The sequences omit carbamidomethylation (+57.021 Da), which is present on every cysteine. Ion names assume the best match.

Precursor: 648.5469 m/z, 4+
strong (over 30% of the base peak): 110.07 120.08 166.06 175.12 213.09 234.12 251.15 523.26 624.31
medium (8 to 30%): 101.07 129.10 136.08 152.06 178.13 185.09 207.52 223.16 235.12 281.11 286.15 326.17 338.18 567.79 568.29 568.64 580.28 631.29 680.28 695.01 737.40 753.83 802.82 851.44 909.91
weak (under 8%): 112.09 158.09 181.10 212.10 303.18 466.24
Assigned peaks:
y1 +R: 175.12
y2 +Q: 303.18
y3 +Y: 466.24
y4 +G: 523.26
y5 +T: 624.31
y6 +L: 737.40
y7 +N: 851.44
b2 +IH: 251.15
y1-NH3: 158.09
y2-NH3: 286.15
y15-H3PO4^2: 909.91
a2: 223.16
int PD-CO: 185.09
int PD: 213.09
int HP: 235.12
int PDL: 326.17
immonium Q: 101.07
immonium H: 110.07
immonium R-NH3: 112.09
immonium Y: 136.08
Putative IDs:
* IHPDLVAQRHS[+79.9663]CDMNLTGYQR - 90%
PTMs: phosphorylation on S11
Elemental formula: C105H168N35O36PS2
Precursor error: +0.6 ppm
Intensity explained: 56%
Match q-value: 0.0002
From protein: Formin GTPase-binding domain-containing protein (NCU05987, Q7S209)
Position in protein: 133-153
Precursor neutral mass: 2590.158 Da
Residues the ladder does not order: I1-H2, P3-M14

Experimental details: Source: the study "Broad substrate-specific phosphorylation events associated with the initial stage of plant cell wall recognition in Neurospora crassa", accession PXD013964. Organism of origin: Neurospora crassa. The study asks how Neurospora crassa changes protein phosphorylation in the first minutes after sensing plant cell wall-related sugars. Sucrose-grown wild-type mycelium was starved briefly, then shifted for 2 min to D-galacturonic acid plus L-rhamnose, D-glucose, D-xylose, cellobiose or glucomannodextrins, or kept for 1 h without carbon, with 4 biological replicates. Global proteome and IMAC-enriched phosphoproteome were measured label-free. Sample conditions: strain: FGSC 2489; genotype: wild type; medium: Vogel's salts, pre-grown on 2% sucrose; treatment: D-galacturonic acid + L-rhamnose; dose: 1 mM each; time: 2 minute; extract: IMAC phosphopeptide enrichment. Protein cleavage by trypsin. The instrument was Q Exactive.